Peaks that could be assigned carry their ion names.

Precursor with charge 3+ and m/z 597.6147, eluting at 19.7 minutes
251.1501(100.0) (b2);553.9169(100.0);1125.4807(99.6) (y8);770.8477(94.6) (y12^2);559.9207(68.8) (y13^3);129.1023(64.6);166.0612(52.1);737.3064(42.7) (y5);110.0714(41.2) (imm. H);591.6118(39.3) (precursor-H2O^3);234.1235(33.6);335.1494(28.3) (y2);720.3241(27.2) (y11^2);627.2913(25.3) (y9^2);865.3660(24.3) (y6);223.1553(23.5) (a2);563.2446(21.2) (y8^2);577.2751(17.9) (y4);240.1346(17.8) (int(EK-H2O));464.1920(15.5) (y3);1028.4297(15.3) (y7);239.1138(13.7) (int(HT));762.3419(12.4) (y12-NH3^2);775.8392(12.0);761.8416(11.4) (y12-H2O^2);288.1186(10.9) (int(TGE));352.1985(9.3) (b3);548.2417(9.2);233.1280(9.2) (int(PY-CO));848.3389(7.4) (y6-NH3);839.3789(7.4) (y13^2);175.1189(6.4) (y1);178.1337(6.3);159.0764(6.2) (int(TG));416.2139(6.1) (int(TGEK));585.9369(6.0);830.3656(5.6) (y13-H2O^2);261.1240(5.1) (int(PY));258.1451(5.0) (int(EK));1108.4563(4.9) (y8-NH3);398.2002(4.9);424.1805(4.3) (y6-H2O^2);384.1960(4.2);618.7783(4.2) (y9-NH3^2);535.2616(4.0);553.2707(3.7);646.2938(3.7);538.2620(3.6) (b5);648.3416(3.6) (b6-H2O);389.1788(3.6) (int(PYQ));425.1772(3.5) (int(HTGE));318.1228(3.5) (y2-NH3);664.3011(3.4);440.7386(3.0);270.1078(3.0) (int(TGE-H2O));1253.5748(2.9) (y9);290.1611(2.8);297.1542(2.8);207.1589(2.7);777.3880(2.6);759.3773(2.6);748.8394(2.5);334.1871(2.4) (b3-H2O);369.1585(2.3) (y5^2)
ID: IHTGEKPYQC[Carbamidomethyl]IEC[Carbamidomethyl]R (99%)
Modifications: carbamidomethylation on C10 and carbamidomethylation on C13; Molecular formula: C75H119N23O24S2; Theoretical neutral mass: 1789.8240 Da; Share of listed intensity explained: 72%; Stretches of unproven order: G4-E5

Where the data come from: Ions fragmented via HCD. Origin: chemical peptide synthesis.